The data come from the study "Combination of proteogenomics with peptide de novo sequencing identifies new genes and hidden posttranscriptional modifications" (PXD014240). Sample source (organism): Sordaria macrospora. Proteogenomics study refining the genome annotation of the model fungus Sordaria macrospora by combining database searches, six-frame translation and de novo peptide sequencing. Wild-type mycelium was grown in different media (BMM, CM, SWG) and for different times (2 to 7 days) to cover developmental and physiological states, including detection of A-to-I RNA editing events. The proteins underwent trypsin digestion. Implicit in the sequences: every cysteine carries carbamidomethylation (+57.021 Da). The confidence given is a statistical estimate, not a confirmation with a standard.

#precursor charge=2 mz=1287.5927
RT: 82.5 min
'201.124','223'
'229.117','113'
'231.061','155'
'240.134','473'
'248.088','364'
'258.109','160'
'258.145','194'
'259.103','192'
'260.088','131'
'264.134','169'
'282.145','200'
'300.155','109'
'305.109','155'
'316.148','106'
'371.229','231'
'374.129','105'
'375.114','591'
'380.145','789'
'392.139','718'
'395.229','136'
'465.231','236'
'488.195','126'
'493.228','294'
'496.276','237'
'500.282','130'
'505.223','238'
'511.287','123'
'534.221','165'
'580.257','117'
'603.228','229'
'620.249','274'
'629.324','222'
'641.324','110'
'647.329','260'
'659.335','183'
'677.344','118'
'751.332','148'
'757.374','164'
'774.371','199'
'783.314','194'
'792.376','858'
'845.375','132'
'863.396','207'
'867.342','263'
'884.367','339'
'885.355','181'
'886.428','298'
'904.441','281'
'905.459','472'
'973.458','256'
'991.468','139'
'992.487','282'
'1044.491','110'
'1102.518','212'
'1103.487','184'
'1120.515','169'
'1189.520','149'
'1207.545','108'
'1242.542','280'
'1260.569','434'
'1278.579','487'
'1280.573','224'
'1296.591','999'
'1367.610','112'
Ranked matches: {"GTVIFEQESESAPTTITYDISGND": "99%"}
PTMs: none
Molecular formula: C110H168N26O45
Bonds covered: 15 of 23
Protein: Superoxide dismutase [Cu-Zn] (SMACR_05035, A0A8S9A5J0)
Protein's organism: Sordaria macrospora
Termini: one end was not made by the enzyme
Fragment annotation:
  201.124 int. TV
  229.117 int. DI
  231.061 y2-NH3+
  240.134 b3-H2O+
  248.088 y2+
  258.109 int. EQ
  258.145 b3+
  259.103 int. SGN
  282.145 int. PTT-H2O
  300.155 int. PTT
  305.109 y3+
  316.148 int. DIS
  371.229 b4+
  374.129 y4-H2O+
  375.114 y4-NH3+
  380.145 int. TYD
  392.139 y4+
  488.195 y5-NH3+
  493.228 int. ITYD
  500.282 b5-H2O+
  505.223 y5+
  534.221 int. FEQE
  603.228 y6-NH3+
  620.249 y6+
  629.324 b6-H2O+
  647.329 b6+
  757.374 b7-H2O+
  783.314 y7+
  867.342 y8-NH3+
  884.367 y8+
  886.428 b8-H2O+
  904.441 b8+
  973.458 b9-H2O+
  991.468 b9+
  1102.518 b10-H2O+
  1103.487 b10-NH3+
  1120.515 b10+
  1189.520 b11-H2O+
  1207.545 b11+
  1260.569 b12-H2O+
  1278.579 b12+
  1296.591 y12+
  1367.610 y13+